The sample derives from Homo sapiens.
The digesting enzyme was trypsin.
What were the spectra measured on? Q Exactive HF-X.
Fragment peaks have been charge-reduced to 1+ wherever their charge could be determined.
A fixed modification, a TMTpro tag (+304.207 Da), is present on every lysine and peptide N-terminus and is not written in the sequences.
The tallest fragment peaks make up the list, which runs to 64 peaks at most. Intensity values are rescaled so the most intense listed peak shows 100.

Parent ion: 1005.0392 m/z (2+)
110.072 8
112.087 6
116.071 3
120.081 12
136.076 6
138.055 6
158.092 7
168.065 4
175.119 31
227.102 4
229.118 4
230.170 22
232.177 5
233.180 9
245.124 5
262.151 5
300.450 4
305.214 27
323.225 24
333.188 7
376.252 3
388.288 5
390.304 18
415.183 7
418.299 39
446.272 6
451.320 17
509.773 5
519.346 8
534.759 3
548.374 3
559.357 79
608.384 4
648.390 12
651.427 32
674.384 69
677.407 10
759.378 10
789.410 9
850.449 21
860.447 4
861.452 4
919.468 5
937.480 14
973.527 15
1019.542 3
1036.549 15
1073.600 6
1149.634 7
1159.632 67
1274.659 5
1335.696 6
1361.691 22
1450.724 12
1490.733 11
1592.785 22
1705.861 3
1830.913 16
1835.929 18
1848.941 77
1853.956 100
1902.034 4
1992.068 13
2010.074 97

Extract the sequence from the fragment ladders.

A neutral mass of 2008.064 Da follows from the precursor at m/z 1005.0392 with charge 2+.

Series: y; read from: C-terminus; start: water plus a proton (19.018):
y1 175.119: +156.101 = R
y2 262.151: +87.032 = S
y3 333.188: +71.037 = A
y4 446.272: +113.084 = L/I
y5 559.357: +113.085 = L/I
y6 674.384: +115.027 = D
y7 789.410: +115.026 = D
y8 860.447: +71.037 = A
y9 973.527: +113.080 = L/I
y11 1159.632: +186.105 = possibly S + V
y12 1274.659: +115.027 = D
y13 1361.691: +87.032 = S
y14 1490.733: +129.042 = E
Beyond the last y ion, up to the whole peptide (MH+): 518.34 = possibly L/I + T, after taking off the terminal +304.21

With a proton (1.007) as the starting point, the b ladder from the N-terminus reads:
b1 418.299: +417.292 = L/I with the terminal +304.21
b2 519.346: +101.047 = T
b3 648.390: +129.044 = E
b5 850.449: +202.059 = possibly A + M, or C + V, or D + S
b6 937.480: +87.031 = S
b7 1036.549: +99.069 = V
b8 1149.634: +113.085 = L/I
b? 1335.696: +186.062 = possibly W, or A + D, or E + G
b? 1450.724: +115.028 = D

The matched peptide is LTESDSVLADDILASR, calculated mass 2008.065 Da. Caveat: nothing in these steps tells L from I.

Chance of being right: 0.99
Peak labels: 175.119 (y1 +R); 262.151 (y2 +S); 333.188 (y3 +A); 446.272 (y4 +L); 559.357 (y5 +I); 674.384 (y6 +D); 789.410 (y7 +D); 860.447 (y8 +A); 973.527 (y9 +L); 1159.632 (y11 +SV); 1274.659 (y12 +D); 1361.691 (y13 +S); 1490.733 (y14 +E); 418.299 (b1 +L); 519.346 (b2 +T); 648.390 (b3 +E); 850.449 (b5 +SD); 937.480 (b6 +S); 1036.549 (b7 +V); 1149.634 (b8 +L); 1335.696 (b10 +AD); 1450.724 (b11 +D); 158.092 (y1-NH3); 245.124 (y2-NH3); 919.468 (b6-H2O); 390.304 (a1); 229.118 (int DI); 415.183 (int LADD); 112.087 (immonium R-NH3); 305.214 (cleaved tag); 861.452 (y8 M+1)